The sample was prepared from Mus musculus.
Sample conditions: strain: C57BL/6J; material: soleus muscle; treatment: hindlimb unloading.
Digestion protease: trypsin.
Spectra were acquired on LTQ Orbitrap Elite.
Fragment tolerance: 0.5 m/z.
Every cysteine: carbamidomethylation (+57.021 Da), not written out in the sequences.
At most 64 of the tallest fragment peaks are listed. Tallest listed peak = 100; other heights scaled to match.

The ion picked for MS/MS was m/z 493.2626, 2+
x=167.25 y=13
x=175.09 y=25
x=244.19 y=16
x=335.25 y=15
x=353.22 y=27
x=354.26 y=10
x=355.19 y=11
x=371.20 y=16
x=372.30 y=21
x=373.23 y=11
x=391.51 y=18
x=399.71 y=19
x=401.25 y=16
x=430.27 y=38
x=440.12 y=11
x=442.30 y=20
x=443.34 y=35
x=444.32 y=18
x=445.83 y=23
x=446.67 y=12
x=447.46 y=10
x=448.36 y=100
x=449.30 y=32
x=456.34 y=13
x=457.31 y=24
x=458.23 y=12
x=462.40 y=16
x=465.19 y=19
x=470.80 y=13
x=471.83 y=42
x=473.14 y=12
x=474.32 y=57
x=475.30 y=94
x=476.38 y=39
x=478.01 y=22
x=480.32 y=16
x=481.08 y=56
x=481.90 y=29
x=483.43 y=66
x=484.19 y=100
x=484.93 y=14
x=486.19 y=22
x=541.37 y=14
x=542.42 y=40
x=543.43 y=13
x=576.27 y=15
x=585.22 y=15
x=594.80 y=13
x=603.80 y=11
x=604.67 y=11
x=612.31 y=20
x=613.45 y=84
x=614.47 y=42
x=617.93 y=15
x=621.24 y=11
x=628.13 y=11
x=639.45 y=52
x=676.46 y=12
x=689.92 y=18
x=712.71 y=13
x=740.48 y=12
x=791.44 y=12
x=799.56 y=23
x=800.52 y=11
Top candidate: not identified
Measured neutral mass: 984.511 Da